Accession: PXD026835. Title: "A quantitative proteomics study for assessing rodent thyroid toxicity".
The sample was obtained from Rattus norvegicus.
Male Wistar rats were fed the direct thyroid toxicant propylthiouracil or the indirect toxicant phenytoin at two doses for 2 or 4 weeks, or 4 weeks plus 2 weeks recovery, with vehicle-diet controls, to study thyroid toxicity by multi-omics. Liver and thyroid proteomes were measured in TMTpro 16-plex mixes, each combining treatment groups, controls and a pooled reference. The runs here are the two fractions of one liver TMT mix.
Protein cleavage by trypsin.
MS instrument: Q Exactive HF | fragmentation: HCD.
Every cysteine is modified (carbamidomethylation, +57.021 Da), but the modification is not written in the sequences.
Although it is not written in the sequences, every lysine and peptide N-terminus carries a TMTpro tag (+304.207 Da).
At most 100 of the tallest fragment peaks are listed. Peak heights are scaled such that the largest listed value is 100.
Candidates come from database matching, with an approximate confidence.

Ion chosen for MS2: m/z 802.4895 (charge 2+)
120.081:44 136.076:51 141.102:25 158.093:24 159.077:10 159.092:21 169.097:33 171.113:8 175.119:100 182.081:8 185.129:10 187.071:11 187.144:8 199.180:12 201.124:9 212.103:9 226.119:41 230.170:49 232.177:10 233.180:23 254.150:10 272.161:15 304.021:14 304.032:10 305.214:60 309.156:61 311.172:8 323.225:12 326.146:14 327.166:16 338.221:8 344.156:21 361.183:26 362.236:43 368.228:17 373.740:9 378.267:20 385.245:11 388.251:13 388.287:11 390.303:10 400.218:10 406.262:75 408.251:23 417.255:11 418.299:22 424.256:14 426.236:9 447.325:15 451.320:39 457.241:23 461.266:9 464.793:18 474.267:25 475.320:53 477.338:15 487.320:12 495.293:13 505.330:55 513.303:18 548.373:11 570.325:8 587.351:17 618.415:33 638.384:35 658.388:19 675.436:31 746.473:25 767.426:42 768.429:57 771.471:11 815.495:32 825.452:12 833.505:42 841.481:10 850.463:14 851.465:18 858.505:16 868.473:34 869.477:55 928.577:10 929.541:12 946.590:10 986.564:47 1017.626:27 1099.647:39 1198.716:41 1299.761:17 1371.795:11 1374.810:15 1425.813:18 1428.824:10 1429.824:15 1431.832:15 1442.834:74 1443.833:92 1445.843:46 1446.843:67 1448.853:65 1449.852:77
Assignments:
175.119  y1
361.183  y3
474.267  y4
587.351  y5
658.388  y6
771.471  y7
858.505  y8
929.541  y9
986.564  y10
1099.647  y11
1198.716  y12
406.262  b1
505.330  b2
618.415  b3
675.436  b4
746.473  b5
833.505  b6
946.590  b7
1017.626  b8
158.093  y1-NH3
344.156  y3-NH3
457.241  y4-NH3
570.325  y5-NH3
841.481  y8-NH3
487.320  b2-H2O
815.495  b6-H2O
928.577  b7-H2O
378.267  a1
477.338  a2
254.150  internal-ASL-H2O
272.161  internal-ASL
385.245  internal-SLAL
305.214  whole tag
Ranking:
1) TVLGASLALLGER	firm, 99%
Mods: only the fixed ones
Error: +0.9 ppm
Intensity explained: 35%
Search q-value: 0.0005
Protein: Serum paraoxonase/lactonase 3 (Pon3, Q68FP2)
Precursor neutral mass: 1602.964 Da
Residues the ladder does not order: G11-E12